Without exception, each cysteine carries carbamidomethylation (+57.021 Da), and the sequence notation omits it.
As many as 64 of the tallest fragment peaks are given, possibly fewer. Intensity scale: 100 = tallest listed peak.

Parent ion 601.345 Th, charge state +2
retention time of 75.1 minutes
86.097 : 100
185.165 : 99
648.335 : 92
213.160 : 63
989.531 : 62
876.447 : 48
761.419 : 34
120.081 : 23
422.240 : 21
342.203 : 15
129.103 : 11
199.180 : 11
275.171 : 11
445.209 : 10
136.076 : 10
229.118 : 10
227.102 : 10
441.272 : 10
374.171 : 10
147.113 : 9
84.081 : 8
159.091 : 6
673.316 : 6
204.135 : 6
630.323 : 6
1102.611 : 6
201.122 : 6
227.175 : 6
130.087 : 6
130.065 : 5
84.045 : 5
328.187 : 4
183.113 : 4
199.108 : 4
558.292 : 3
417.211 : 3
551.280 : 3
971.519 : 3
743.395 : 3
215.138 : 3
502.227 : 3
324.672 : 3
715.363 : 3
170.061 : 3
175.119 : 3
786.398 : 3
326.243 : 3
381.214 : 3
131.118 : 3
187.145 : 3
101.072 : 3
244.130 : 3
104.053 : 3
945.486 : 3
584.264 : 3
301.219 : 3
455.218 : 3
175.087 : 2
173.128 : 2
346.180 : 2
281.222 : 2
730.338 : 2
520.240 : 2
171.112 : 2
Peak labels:
| m/z | ion |
|---|---|
| 147.11 | y1 +K |
| 204.14 | y2 +G |
| 275.17 | y3 +A |
| 422.24 | y4 +F |
| 551.28 | y5 +E |
| 648.34 | y6 +P |
| 324.67 | y6²⁺ |
| 761.42 | y7 +L |
| 381.21 | y7²⁺ |
| 876.45 | y8 +D |
| 989.53 | y9 +L |
| 1102.61 | y10 +L |
| 213.16 | b2 +VL |
| 326.24 | b3 +L |
| 441.27 | b4 +D |
| 129.10 | y1-H2O |
| 130.09 | y1-NH3 |
| 630.32 | y6-H2O |
| 971.52 | y9-H2O |
| 185.17 | a2 |
| 199.11 | int. PE-CO |
| 199.18 | int. LL-CO |
| 201.12 | int. LD-CO |
| 227.10 | int. PE |
| 227.18 | int. LL |
| 229.12 | int. LD |
| 342.20 | int. LLD |
| 374.17 | int. PEF |
| 445.21 | int. PEFA |
| 502.23 | int. PEFAG |
| 84.05 | imm. E-H2O |
| 84.08 | imm. K-NH3 |
| 86.10 | imm. L/I |
| 120.08 | imm. F |
Leading candidate: VLLDLPEFAGK (confidence 0.99)
Backbone bonds with an ion: 10 of 10
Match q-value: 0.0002
Species: Segatella baroniae
Order taken from the database: none

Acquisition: The biological source of the sample is Segatella baroniae B14. Prevotella bryantii B14 was grown anaerobically with or without monensin (ethanol vehicle control) and sampled over 72 h for label-free proteomics. The design compares monensin-treated and control cultures across time points, with triplicate cultures. Experimental condition: strain: B14; material: cells; medium: M2-B. Enzyme: trypsin. Mass spectrometer Q Exactive HF, fragmentation HCD.